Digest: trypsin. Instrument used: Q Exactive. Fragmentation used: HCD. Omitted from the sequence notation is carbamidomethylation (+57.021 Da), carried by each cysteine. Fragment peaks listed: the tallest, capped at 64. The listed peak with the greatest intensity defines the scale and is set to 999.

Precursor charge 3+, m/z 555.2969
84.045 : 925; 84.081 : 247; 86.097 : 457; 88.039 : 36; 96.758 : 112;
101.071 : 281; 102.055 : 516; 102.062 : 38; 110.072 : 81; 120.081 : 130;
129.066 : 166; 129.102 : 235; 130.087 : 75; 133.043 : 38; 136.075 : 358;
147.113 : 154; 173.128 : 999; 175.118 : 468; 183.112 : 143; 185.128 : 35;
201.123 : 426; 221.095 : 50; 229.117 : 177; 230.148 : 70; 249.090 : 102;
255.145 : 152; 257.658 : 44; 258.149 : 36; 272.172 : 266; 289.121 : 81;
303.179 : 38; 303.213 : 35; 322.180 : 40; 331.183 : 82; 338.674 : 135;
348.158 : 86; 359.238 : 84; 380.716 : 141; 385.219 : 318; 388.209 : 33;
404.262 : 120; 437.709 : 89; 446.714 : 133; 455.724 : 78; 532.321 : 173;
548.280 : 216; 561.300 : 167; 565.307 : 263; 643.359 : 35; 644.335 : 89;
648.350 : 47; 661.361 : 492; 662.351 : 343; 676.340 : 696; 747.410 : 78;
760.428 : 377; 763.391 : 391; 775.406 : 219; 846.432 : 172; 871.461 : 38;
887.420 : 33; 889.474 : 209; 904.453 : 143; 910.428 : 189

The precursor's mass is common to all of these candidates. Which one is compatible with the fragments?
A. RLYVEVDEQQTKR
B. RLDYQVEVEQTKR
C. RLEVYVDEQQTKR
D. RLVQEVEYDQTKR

Answer B: RLDYQVEVEQTKR.

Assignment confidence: 0.99
Fragment matches:
mz,ion
175.118,y1
303.213,y2
404.262,y3
532.321,y4
661.361,y5
331.183,y5^2
760.428,y6
380.716,y6^2
889.474,y7
385.219,b3
548.280,b4
676.340,b5
338.674,b5^2
775.406,b6
388.209,b6^2
904.453,b7
257.658,y4-18^2
258.149,y4-17^2
643.359,y5-18
644.335,y5-17
322.180,y5-18^2
871.461,y7-18
887.420,b7-17
747.410,a6
84.045,imm. E-18
84.081,imm. K-17
86.097,imm. L/I
88.039,imm. D
101.071,imm. Q
102.055,imm. E
136.075,imm. Y
Likely also present: SIM[Oxidation]TTSDIAR, charge 2, m/z 555.78; its peaks: b2 201.123, b3 348.158, y3 359.238, y5 561.300, y7 763.391, y8 910.428